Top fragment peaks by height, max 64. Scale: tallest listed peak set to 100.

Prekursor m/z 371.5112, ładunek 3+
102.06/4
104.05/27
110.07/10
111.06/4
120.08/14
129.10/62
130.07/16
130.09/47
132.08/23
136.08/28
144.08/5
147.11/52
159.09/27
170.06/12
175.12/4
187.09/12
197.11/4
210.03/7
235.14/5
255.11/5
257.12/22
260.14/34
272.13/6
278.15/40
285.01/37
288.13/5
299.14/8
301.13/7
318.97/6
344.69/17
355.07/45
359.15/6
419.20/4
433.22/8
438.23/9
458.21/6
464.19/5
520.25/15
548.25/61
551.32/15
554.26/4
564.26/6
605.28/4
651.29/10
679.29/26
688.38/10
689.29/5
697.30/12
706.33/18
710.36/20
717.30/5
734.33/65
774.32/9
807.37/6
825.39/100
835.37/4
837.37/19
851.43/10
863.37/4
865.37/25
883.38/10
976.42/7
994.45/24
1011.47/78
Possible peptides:
1. TWDRFEMK, probability 99%
Elemental formula: C50H73N13O14S; Calculated mass: 1111.5121 Da; Matched intensity: 55%; Bond coverage: 7 of 7
Peaks accounted for: 147.11 is y1 +K, 278.15 is y2 +M, 554.26 is y4 +FE, 710.36 is y5 +R, 825.39 is y6 +D, 1011.47 is y7 +W, 288.13 is b2 +TW, 706.33 is b5 +DRF, 835.37 is b6 +E, 129.10 is y1-H2O, 130.09 is y1-NH3, 807.37 is y6-H2O, 994.45 is y7-NH3, 260.14 is a2, 272.13 is internal-DR, 419.20 is internal-DRF, 433.22 is internal-RFE, 458.21 is internal-WDR, 548.25 is internal-DRFE, 564.26 is internal-RFEM, 605.28 is internal-WDRF, 102.06 is Imm-E, 104.05 is Imm-M, 120.08 is Imm-F, 159.09 is Imm-W

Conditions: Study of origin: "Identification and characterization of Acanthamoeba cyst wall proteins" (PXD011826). The sample originates from Acanthamoeba castellanii str. Neff. Proteomic identification of cyst wall proteins of Acanthamoeba castellanii from purified mature cyst walls. Biological replicates were digested in solution or in gel with trypsin or chymotrypsin and analysed by LC-MS/MS to identify lectin families. Experimental condition: strain: Neff; material: purified mature cyst walls. The protein sample was treated with trypsin for digestion.